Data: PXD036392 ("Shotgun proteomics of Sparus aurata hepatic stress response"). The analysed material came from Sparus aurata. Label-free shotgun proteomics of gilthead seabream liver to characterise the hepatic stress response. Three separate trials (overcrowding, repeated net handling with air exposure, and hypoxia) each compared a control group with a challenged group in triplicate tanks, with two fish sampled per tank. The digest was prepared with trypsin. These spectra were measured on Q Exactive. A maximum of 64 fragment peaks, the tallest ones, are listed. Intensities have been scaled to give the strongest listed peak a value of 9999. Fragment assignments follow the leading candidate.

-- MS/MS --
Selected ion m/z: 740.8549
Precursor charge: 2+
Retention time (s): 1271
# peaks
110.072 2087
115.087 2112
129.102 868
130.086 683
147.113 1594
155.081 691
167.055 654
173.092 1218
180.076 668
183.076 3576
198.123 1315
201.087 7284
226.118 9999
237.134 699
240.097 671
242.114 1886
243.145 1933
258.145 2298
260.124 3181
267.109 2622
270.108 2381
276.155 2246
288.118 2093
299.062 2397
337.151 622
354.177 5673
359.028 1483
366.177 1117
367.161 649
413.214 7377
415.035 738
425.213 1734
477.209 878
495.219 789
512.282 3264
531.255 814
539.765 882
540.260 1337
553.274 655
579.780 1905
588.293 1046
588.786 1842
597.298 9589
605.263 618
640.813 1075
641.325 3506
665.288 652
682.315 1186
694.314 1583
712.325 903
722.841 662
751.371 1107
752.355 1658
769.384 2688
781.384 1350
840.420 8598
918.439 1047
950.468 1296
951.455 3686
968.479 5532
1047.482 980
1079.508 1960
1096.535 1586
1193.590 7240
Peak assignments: 110.072 -> immonium H, 129.102 -> y1-H2O, 130.086 -> y1-NH3, 147.113 -> y1, 173.092 -> a2, 183.076 -> b2-H2O, 198.123 -> internal-PQ-CO, 201.087 -> b2, 226.118 -> internal-PQ, 237.134 -> internal-VH, 258.145 -> y2-H2O, 260.124 -> a3, 267.109 -> internal-HE, 270.108 -> b3-H2O, 276.155 -> y2, 288.118 -> b3, 354.177 -> internal-PQQ, 366.177 -> internal-EVH, 367.161 -> b4-H2O, 413.214 -> y3, 425.213 -> internal-PQQA, 495.219 -> b5-H2O, 512.282 -> y4, 539.765 -> y9-H2O(2+), 540.260 -> y9-NH3(2+), 553.274 -> internal-PQQAQ, 588.293 -> y10-H2O(2+), 588.786 -> y10-NH3(2+), 597.298 -> y10(2+), 640.813 -> y11(2+), 641.325 -> y5, 682.315 -> internal-PQQAQE, 694.314 -> b7-H2O, 712.325 -> b7, 751.371 -> y6-H2O, 752.355 -> y6-NH3, 769.384 -> y6, 840.420 -> y7, 950.468 -> y8-H2O, 951.455 -> y8-NH3, 968.479 -> y8, 1079.508 -> y9-NH3, 1096.535 -> y9, 1193.590 -> y10
Rank 1: [+27.9949]-TASPQQAQEVHEK
How sure: probable
Monoisotopic mass: 1479.6954 Da | Bonds covered: 11 of 12 | Organism: Sparus aurata | Order not shown by the fragments: T1-A2